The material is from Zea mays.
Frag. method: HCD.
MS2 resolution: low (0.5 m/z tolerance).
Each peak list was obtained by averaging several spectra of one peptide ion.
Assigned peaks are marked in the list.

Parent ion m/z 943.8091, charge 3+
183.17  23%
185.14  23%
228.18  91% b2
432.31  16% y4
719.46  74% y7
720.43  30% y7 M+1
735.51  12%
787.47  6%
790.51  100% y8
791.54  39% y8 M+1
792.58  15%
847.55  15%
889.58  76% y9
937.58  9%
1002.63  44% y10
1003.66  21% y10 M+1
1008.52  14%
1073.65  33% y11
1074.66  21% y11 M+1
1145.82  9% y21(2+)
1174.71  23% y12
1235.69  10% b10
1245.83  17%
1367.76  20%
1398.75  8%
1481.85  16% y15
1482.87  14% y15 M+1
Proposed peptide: LNLAQTM(+15.99)YHFISGYTALVAGTEDGIK
Conf.: good, 90%
Modified residues: oxidation on M7
Elemental formula: C127H197N31O40S
Monoisotopic mass: 2828.4055 Da
Cleavages seen: 11 of 25